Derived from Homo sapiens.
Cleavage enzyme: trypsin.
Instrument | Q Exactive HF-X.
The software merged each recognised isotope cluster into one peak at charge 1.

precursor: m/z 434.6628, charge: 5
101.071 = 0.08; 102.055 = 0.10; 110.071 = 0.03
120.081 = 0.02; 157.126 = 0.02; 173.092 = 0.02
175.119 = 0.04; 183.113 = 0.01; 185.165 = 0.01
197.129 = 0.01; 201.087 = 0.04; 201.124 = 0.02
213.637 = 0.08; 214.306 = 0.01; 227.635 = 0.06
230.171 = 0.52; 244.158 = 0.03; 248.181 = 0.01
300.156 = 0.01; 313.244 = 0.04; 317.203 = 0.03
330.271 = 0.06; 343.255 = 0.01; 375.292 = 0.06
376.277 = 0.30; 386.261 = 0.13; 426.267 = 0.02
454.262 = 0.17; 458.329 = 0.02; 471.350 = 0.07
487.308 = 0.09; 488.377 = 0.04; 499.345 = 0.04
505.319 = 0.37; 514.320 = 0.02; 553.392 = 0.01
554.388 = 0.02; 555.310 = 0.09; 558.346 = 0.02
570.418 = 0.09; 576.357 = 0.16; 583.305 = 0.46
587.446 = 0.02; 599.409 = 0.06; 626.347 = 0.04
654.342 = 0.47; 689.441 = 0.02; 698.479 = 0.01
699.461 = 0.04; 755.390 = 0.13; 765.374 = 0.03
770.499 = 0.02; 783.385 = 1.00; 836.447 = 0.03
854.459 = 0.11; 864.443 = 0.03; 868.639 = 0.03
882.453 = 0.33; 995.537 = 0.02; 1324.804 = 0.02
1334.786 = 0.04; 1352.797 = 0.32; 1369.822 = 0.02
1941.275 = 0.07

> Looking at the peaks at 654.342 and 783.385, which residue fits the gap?
Taking the difference yields 129.043, in agreement with glutamate (E), residue mass 129.043.

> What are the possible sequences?
(+229.16)-SHEAEVLK(+229.16)QLAEK(+229.16)
ID confidence: high

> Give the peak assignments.
101.071,immonium Q
102.055,immonium E
110.071,immonium H
173.092,internal-EA-CO
201.087,internal-EA
227.635,b2^2
230.171,tag ion
244.158,y2-H2O^2
300.156,internal-AEV
317.203,b1
376.277,y1
426.267,a2
454.262,b2
471.350,internal-LK(+229.16)
487.308,y2-H2O
505.319,y2
555.310,a3
558.346,y3-H2O
570.418,internal-VLK(+229.16)
576.357,y3
583.305,b3
599.409,internal-LK(+229.16)Q
626.347,a4
654.342,b4
689.441,y4
698.479,internal-VLK(+229.16)Q
699.461,internal-EVLK(+229.16)
755.390,a5
765.374,b5-H2O
783.385,b5
854.459,a6
864.443,b6-H2O
882.453,b6
995.537,b7
1324.804,a8
1334.786,b8-H2O
1352.797,b8

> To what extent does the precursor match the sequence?
Calculated m/z 434.6627 implies an error of +0.1 ppm.

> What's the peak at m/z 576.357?
m/z 576.357 is identified as y3, representing the last 3 residues (AEK), charge 1+.

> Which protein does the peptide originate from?
Stathmin (STMN1, P16949), residues 63 to 75.

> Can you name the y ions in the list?
y1, y2, y3 and y4.